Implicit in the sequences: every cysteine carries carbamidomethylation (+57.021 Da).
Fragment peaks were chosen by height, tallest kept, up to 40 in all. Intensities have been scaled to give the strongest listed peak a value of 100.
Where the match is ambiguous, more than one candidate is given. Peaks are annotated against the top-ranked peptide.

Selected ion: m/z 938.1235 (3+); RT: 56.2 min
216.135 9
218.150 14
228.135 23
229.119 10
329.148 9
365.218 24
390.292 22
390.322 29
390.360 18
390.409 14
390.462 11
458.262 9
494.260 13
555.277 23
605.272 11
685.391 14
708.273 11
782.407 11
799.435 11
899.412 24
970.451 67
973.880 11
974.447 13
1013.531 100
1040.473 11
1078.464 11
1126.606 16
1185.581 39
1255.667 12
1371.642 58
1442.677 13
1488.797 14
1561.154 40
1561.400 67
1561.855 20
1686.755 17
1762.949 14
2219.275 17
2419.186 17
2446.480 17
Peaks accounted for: y2 218.150, y3 365.218, y4 494.260, y7 899.412, y8 970.451, y10 1185.581, y12 1371.642, y13 1442.677, y15 1686.755, b2 216.135, b4 458.262, b6 685.391, b7 799.435, b9 1013.531, b10 1126.606, b11 1255.667, b5-NH3 555.277, b7-NH3 782.407, IN internal 228.135, DI internal 229.119, NVD internal 329.148
Best candidate: KSEINLNVDIEDAGESKAEEFEFAK (confidence 0.99)
PTMs: none; Formula: C122H190N30O46; Mass error: +1.3 ppm; Share of listed intensity explained: 58%; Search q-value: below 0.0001; Source protein: Uncharacterized protein (FUT82_10830, A0A0B7GVH1); Order taken from the database: K1-S2, E3-I4, N5-L6, V8-D9, G14-E15, S16-K17, E19-F21, A24-K25

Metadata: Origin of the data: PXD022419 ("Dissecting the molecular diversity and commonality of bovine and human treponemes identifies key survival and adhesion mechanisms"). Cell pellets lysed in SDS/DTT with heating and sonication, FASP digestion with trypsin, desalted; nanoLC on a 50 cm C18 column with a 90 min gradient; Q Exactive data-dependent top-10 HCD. Recorded for this sample: organism: Treponema phagedenis; material: cell pellet. Cleavage enzyme: trypsin. Acquired on Q Exactive.